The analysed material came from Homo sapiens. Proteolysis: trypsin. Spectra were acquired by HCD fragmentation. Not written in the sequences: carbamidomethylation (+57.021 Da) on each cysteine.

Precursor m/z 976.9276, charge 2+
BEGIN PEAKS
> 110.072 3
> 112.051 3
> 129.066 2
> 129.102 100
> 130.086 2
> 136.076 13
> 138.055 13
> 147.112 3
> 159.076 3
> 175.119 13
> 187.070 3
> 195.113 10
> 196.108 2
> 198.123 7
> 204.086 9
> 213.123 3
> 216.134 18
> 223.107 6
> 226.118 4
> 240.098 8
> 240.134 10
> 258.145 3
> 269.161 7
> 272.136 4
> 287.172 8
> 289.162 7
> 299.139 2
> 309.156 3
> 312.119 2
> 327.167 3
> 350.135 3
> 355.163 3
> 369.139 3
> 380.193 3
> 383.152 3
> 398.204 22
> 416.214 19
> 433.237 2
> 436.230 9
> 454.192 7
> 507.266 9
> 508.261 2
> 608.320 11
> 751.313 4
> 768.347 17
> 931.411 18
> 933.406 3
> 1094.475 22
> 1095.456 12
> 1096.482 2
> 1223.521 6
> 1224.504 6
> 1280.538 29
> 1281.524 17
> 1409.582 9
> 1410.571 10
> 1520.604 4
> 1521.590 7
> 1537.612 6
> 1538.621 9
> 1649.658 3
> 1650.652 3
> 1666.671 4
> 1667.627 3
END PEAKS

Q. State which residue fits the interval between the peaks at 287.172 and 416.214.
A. The two peaks differ by 129.042; this matches glutamate (E), residue mass 129.043.

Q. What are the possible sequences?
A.
#1 ASKEQEGEYYCTAFNR (0.99)

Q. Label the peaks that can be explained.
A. 1280.538: y(10), 1094.475: y(8), 398.204: b(4)-H2O, 416.214: b(4), 216.134: SK internal, 931.411: y(7), 768.347: y(6), 175.119: y(1), 136.076: Imm-Y, 608.320: y(5), 240.134: KE-H2O internal, 436.230: y(3), 507.266: y(4), 1409.582: y(11), 287.172: b(3), 269.161: b(3)-H2O, 289.162: y(2), 198.123: SK-H2O internal, 1223.521: y(9), 1520.604: y(12)-NH3, 272.136: y(2)-NH3, 751.313: y(6)-NH3, 1666.671: y(13), 159.076: b(2), 1650.652: y(13)-NH3 isotope, 258.145: KE internal, 350.135: GEY internal, 187.070: EG internal, 1649.658: y(13)-NH3

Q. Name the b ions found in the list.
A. b2, b3 and b4.